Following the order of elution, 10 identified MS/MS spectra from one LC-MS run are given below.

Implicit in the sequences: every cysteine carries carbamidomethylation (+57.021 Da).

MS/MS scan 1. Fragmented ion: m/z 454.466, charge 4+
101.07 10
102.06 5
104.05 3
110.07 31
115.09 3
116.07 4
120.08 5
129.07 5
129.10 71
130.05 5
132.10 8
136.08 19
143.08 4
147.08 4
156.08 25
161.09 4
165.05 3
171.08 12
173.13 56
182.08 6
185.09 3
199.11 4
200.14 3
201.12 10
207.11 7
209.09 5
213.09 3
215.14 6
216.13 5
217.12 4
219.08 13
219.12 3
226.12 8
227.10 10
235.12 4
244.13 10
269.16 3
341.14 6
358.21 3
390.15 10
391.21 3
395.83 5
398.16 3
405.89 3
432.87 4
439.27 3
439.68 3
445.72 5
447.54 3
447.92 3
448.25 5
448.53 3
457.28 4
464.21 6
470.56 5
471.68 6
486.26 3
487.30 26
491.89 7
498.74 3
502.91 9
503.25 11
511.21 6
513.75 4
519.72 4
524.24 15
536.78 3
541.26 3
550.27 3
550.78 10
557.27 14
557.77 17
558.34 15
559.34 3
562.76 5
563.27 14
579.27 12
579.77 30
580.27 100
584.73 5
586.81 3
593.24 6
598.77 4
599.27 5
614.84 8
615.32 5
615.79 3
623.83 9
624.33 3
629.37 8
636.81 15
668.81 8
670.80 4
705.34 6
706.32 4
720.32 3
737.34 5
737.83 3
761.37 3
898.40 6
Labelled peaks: {"110.07": "imm H", "487.30": "y5", "636.81": "y12-CH4SO++", "558.34": "y6", "524.24": "y14+++", "227.10": "b2-NH3", "244.13": "b2", "629.37": "y7", "226.12": "b2-H2O", "132.10": "y1", "668.81": "y12++", "491.89": "y13+++", "705.34": "y13-CH4SO++", "593.24": "b9++", "511.21": "b8-NH3++", "102.06": "imm E", "584.73": "b9-NH3++", "216.13": "a2", "737.34": "y13++", "395.83": "b9+++", "519.72": "b8++", "104.05": "imm M"}
Candidate: KDPHCRDEM[Oxidation]AAARGAL isolated at M+1
Confidence: confident

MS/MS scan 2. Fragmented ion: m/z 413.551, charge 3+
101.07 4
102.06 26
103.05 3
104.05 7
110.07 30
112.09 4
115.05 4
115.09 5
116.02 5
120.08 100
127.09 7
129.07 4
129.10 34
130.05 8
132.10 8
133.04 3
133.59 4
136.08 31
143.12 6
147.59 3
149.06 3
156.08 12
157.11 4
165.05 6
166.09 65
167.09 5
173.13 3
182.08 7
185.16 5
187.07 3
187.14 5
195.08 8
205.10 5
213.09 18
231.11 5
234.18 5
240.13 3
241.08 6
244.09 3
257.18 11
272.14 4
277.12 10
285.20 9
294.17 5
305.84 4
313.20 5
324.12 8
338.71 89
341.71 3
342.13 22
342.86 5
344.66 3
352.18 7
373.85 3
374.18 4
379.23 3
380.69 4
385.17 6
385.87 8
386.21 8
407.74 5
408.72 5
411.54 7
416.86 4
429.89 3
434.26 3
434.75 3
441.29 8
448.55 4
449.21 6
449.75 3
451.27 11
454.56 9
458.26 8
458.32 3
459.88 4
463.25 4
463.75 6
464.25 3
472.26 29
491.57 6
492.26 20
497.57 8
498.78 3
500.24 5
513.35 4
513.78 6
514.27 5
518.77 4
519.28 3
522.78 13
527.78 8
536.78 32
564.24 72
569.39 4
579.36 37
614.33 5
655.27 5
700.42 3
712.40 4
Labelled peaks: {"120.08": "imm F", "166.09": "y1", "536.78": "b10++", "472.26": "b9++", "102.06": "imm E", "277.12": "y2-H2O", "285.20": "b5++", "527.78": "b10-H2O++", "441.29": "b4", "104.05": "imm M", "463.75": "b9-NH3++", "313.20": "b3", "407.74": "b8++", "167.09": "y1 M+1", "112.09": "imm R-NH3", "463.25": "b9-H2O++", "569.39": "b5", "374.18": "internal KMGG", "341.71": "b6-H2O++", "244.09": "internal GGE", "379.23": "b7++", "700.42": "b6"}
Candidate: RGVKKMGGEEF isolated at M+1
Confidence: confident

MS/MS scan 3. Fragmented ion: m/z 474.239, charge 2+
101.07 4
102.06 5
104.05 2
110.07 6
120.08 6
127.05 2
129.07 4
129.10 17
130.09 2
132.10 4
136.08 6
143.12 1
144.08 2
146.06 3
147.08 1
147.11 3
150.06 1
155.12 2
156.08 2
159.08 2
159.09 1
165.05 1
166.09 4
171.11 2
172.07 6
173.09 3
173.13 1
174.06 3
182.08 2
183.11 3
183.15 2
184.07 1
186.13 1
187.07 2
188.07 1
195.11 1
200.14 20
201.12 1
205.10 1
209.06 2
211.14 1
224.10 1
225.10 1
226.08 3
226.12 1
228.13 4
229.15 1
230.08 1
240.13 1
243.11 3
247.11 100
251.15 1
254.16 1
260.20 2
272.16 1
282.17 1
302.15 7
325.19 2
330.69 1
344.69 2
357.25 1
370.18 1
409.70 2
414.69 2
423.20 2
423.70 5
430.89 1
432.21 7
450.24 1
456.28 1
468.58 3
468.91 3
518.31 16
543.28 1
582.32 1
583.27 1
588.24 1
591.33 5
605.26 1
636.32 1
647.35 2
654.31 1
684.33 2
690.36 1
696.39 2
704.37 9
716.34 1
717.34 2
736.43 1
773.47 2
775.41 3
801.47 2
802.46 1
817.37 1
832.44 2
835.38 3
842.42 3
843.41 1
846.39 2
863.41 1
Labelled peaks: {"518.31": "y4", "704.37": "y6", "172.07": "b2", "120.08": "imm F", "102.06": "imm E", "166.09": "y1", "243.11": "b3", "226.08": "b3-NH3", "775.41": "y7", "832.44": "y8", "144.08": "a2", "647.35": "y5", "225.10": "b3-H2O"}
Candidate: NGAGEPRVF isolated at M+1
Confidence: fairly confident

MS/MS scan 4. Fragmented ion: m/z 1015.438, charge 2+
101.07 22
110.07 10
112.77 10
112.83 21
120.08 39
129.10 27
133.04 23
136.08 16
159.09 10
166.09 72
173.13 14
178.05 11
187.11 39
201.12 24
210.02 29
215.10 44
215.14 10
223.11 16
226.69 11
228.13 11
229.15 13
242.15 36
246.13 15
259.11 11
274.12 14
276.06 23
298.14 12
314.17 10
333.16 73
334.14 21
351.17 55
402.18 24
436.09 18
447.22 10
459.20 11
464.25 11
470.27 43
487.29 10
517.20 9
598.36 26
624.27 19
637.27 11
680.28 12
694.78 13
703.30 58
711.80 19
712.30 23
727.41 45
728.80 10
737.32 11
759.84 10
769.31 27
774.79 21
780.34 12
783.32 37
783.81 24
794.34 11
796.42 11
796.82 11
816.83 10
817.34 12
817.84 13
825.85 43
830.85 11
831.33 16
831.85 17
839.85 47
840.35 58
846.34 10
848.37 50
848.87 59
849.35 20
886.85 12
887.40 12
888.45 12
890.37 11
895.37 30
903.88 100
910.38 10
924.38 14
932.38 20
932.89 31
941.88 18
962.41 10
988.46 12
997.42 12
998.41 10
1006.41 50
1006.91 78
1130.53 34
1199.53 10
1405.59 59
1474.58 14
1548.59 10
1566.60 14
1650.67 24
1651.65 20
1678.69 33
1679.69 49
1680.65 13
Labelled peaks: {"903.88": "b14++", "1006.91": "precursor-NH3++ M+1", "333.16": "y3-H2O", "166.09": "y1", "1405.59": "b11", "703.30": "b11++", "840.35": "b13++ M+1", "351.17": "y3", "1006.41": "precursor-NH3++", "1679.69": "b13 M+1", "839.85": "b13++", "727.41": "b6", "215.10": "b2", "470.27": "b4", "187.11": "a2", "120.08": "imm F", "783.32": "b12++", "242.15": "internal LQ", "1130.53": "b9", "1678.69": "b13", "895.37": "b14-NH3++", "598.36": "b5", "402.18": "internal CLQ", "276.06": "internal CD", "133.04": "imm C(cam)", "101.07": "imm Q", "774.79": "b12-NH3++", "334.14": "y3-NH3", "849.35": "y13-H2O++", "932.38": "b15++", "624.27": "y5", "436.09": "internal CDC", "223.11": "y2", "831.33": "b13-NH3++", "246.13": "internal CL-CO", "274.12": "internal CL", "694.78": "b11-NH3++", "830.85": "b13-H2O++", "637.27": "b10-NH3++", "459.20": "internal CLQG", "464.25": "y4", "447.22": "y4-NH3", "314.17": "b3", "1548.59": "b12-NH3"}
Candidate: DVVRKECENCDCLQGF isolated at M+1
Confidence: confident

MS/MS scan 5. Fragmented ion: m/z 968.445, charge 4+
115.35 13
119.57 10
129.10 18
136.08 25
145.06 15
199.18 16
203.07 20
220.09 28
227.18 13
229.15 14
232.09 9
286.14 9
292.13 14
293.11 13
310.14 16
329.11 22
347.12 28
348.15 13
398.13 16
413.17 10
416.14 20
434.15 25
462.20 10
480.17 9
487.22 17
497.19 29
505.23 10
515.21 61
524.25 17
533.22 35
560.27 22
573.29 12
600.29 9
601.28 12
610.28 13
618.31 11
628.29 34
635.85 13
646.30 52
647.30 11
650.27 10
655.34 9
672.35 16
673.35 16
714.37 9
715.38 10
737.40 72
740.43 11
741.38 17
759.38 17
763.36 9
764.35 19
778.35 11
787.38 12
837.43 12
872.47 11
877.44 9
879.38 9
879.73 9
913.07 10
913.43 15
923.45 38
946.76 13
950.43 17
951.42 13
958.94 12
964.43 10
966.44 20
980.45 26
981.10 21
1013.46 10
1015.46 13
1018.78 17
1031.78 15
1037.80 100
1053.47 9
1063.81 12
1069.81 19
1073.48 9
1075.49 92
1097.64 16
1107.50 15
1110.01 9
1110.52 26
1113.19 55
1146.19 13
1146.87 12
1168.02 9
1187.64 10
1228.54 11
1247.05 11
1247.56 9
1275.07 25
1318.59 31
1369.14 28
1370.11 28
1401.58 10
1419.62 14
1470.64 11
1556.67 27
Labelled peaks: {"1037.80": "y29+++", "1075.49": "y30+++", "515.21": "b6-H2O", "1113.19": "y31+++", "646.30": "b7", "923.45": "y16++", "533.22": "b6", "628.29": "b7-H2O", "1318.59": "y24++", "347.12": "b4", "1369.14": "y25++", "1110.52": "y19++ M+1", "980.45": "y27+++", "136.08": "imm Y", "434.15": "b5", "1275.07": "y23++", "329.11": "b4-H2O", "966.44": "y8", "203.07": "internal SD", "416.14": "b5-H2O", "487.22": "internal DNEK", "1018.78": "y28+++", "741.38": "b8-H2O", "759.38": "b8", "310.14": "y2", "199.18": "internal IL-CO", "145.06": "b2", "913.43": "b10-H2O", "1419.62": "y26++", "292.13": "y2-H2O", "946.76": "y26+++", "293.11": "y2-NH3", "227.18": "internal IL", "1146.19": "y32+++", "618.31": "a7", "913.07": "y25+++", "1110.01": "y19++", "286.14": "internal LGD", "232.09": "b3"}
Candidate: SGSDSVILGDTTTSGASDEEDGQPRRAVDNEKEGVQY isolated at M+1
Confidence: fairly confident

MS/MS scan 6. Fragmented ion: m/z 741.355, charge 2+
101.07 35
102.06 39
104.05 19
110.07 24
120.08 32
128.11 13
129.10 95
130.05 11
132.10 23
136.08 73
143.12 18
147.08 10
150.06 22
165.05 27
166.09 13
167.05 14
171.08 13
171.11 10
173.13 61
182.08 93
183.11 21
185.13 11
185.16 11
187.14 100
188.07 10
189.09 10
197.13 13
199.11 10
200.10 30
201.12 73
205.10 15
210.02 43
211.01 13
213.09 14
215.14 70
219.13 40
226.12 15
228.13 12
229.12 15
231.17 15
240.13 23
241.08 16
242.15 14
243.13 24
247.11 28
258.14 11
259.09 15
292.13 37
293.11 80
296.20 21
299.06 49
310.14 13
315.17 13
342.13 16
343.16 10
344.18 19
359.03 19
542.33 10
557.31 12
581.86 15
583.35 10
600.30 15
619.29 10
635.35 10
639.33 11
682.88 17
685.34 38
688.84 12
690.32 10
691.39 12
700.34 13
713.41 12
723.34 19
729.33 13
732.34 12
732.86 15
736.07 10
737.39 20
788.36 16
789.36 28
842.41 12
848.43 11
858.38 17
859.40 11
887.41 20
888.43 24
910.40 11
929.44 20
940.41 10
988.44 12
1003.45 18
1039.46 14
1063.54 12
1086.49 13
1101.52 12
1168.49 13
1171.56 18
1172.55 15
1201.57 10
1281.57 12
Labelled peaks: {"187.14": "a2", "182.08": "y1", "293.11": "y2-NH3", "136.08": "imm Y", "215.14": "b2", "102.06": "imm E", "292.13": "y2-H2O", "101.07": "imm Q", "344.18": "b3", "1172.55": "b10", "197.13": "b2-H2O", "310.14": "y2", "1101.52": "b9", "988.44": "b8", "732.34": "precursor-H2O++", "859.40": "b7"}
Candidate: TLEEEKEELAQY
Confidence: fairly confident
Competing matches: VTLEEGKGDLEEY [doubtful]
The evidence is split between these peptides.

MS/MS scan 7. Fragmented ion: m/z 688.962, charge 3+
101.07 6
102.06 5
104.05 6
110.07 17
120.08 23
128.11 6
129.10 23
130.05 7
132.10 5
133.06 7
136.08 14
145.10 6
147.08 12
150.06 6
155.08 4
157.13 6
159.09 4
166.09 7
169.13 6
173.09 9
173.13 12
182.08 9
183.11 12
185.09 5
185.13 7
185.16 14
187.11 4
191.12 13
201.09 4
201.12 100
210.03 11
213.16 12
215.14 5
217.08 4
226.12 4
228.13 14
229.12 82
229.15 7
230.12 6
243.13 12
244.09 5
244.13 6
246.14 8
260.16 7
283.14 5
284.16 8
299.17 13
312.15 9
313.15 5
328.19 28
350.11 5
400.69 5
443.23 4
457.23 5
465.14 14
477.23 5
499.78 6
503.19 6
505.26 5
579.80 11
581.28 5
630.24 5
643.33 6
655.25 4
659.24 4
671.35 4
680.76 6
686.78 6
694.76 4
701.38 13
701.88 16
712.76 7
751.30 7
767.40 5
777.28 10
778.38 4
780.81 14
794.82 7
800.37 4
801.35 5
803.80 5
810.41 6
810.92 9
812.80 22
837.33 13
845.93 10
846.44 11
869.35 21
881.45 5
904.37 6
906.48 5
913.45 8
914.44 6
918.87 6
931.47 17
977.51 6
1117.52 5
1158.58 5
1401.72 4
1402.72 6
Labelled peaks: {"201.12": "a2", "229.12": "b2", "328.19": "b3", "812.80": "y13++", "869.35": "y14++", "110.07": "imm H", "780.81": "y13-CH4SO++", "777.28": "y12++", "712.76": "y11++", "918.87": "y15++", "680.76": "y11-CH4SO++", "503.19": "y4", "104.05": "imm M", "904.37": "y7", "150.06": "y1", "803.80": "y13-H2O++", "102.06": "imm E", "655.25": "y10++"}
Candidate: DLVLAEDEEM[Oxidation]NRMHESM
Confidence: fairly confident

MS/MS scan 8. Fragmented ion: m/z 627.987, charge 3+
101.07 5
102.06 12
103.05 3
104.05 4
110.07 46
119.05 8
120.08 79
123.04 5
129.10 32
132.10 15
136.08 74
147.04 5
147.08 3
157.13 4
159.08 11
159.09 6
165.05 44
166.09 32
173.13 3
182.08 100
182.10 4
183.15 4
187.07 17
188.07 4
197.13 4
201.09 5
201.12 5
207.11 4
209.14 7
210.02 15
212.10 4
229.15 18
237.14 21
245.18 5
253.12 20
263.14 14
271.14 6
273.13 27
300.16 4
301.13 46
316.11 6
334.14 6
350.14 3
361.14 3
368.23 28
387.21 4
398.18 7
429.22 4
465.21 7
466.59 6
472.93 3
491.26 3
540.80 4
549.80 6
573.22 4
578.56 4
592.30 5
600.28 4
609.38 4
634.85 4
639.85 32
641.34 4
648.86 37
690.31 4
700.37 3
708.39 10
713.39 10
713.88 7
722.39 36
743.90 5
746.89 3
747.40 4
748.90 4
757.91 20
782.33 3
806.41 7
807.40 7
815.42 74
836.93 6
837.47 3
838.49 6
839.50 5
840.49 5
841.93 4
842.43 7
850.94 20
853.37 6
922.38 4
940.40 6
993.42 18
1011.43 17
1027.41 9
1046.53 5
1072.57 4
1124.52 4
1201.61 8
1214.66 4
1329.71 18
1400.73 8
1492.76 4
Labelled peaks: {"182.08": "y1", "120.08": "imm F", "815.42": "b14++", "136.08": "imm Y", "301.13": "b2", "110.07": "imm H", "648.86": "b11++", "722.39": "b12++", "639.85": "b11-H2O++", "273.13": "a2", "757.91": "b13++", "253.12": "y2", "850.94": "b15++", "187.07": "internal AD", "102.06": "imm E", "159.08": "internal AD-CO", "713.39": "b12-H2O++", "806.41": "b14-H2O++", "842.43": "b15-NH3++", "713.88": "b12-NH3++", "334.14": "internal FAD", "549.80": "b9++", "853.37": "y8-H2O", "201.09": "internal EA", "201.12": "internal IS", "540.80": "b9-H2O++", "748.90": "b13-H2O++", "841.93": "b15-H2O++", "429.22": "b3", "173.13": "internal IS-CO", "350.14": "y3-H2O"}
Candidate: HYKEAIRISPTFADAY
Confidence: confident

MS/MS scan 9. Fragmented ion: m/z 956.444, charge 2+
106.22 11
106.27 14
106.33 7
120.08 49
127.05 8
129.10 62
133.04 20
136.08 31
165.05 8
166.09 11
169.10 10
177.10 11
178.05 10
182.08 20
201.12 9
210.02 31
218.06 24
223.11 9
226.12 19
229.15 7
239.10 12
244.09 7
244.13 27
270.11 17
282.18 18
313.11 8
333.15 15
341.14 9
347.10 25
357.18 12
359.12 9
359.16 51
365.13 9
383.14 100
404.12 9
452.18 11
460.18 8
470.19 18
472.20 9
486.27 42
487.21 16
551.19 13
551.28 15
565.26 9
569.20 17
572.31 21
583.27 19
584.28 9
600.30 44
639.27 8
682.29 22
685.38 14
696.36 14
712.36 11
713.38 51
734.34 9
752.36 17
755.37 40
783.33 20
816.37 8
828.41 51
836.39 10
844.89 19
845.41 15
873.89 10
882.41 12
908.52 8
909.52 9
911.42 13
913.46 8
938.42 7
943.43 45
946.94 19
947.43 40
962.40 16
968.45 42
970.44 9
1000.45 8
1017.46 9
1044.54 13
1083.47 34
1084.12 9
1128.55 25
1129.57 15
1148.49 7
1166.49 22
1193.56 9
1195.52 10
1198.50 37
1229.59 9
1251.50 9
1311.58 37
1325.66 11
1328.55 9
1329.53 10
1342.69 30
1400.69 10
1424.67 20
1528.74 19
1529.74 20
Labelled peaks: {"383.14": "y3", "359.16": "b3", "713.38": "b6", "828.41": "b7", "120.08": "imm F", "943.43": "b8", "600.30": "b5", "968.45": "y9", "947.43": "precursor-NH3++", "1198.50": "y11", "1311.58": "y12", "1083.47": "y10", "1342.69": "b12", "244.13": "b2", "1128.55": "b10", "347.10": "internal GEC", "218.06": "internal CG", "682.29": "y6", "783.33": "y7", "1529.74": "b14 M+1", "1424.67": "y13", "133.04": "imm C(cam)", "844.89": "b15++", "946.94": "precursor-H2O++", "583.27": "b5-NH3", "1528.74": "b14", "226.12": "b2-H2O", "470.19": "b4-NH3", "569.20": "y5", "487.21": "b4", "685.38": "a6", "696.36": "b6-NH3", "551.19": "y5-H2O", "911.42": "y8", "357.18": "internal DQL", "166.09": "y1", "1325.66": "b12-NH3", "836.39": "b15-NH3++", "223.11": "y2", "365.13": "y3-H2O", "1229.59": "b11", "404.12": "internal GECG", "359.12": "internal DDQ", "472.20": "internal DDQL", "341.14": "b3-H2O", "460.18": "internal LGEC", "1000.45": "b9", "244.09": "internal DQ"}
Candidate: KDDQLLDDGKTLGECGF isolated at M+1
Confidence: confident

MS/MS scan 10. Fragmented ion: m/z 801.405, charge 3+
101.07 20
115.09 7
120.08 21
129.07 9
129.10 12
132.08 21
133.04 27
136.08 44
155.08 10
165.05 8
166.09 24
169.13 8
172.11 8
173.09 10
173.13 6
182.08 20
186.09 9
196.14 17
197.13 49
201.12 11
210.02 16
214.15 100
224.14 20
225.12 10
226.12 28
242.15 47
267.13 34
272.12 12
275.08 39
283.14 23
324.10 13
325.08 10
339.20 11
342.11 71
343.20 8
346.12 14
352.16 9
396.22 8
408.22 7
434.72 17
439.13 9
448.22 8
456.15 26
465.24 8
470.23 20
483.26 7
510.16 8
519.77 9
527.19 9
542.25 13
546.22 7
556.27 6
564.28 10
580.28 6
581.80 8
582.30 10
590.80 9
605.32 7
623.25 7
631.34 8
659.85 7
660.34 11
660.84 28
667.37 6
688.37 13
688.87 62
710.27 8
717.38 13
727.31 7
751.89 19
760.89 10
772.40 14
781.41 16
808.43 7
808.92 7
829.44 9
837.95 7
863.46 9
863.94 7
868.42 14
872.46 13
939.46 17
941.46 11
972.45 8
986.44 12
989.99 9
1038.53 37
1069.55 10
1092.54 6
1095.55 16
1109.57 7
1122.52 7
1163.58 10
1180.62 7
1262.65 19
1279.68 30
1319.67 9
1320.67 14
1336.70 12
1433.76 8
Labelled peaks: {"214.15": "a2", "342.11": "y2", "242.15": "b2", "136.08": "imm Y", "275.08": "internal NC", "1279.68": "b13", "660.84": "b14-NH3++ M+1", "226.12": "internal PQ", "133.04": "imm C(cam)", "456.15": "y3", "283.14": "internal GPQ", "224.14": "b2-H2O", "101.07": "a1", "182.08": "y1", "1262.65": "b13-NH3", "781.41": "b16++", "868.42": "y16++", "1320.67": "b14-NH3 M+1", "346.12": "internal ANC", "772.40": "b16-H2O++", "324.10": "y2-H2O", "717.38": "b15++", "872.46": "b18-H2O++", "1336.70": "b14", "660.34": "b14-NH3++", "339.20": "b3", "201.12": "internal LS", "173.09": "internal AT", "582.30": "b12-H2O++ M+1", "1163.58": "b12-NH3", "225.12": "b2-NH3", "155.08": "internal PG", "439.13": "y3-NH3", "829.44": "b17-NH3++", "1319.67": "b14-NH3", "129.07": "internal GA", "186.09": "internal AN", "590.80": "b12++", "527.19": "y4", "631.34": "b13-H2O++", "396.22": "b4", "510.16": "y4-NH3", "710.27": "y6-NH3", "581.80": "b12-H2O++", "1433.76": "b15", "727.31": "y6", "659.85": "b14-H2O++", "1180.62": "b12", "1122.52": "y10", "1109.57": "b11", "623.25": "y5-NH3", "837.95": "b17++", "1092.54": "b11-NH3", "173.13": "internal LS-CO"}
Candidate: QLPGAAQRATDAVGPQLSLANCY isolated at M+1
Confidence: confident

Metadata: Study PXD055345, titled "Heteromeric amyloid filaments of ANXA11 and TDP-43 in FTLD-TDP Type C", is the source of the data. Derived from Homo sapiens. Conditions of this sample: material: prefrontal cortex, sarkosyl-insoluble filament extract; clinical group: FTLD-TDP type C; extract: sarkosyl-insoluble, chymotrypsin digest; fraction: 1. Protease for the digest: chymotrypsin. Instrument: Q Exactive Plus (fragmentation by HCD).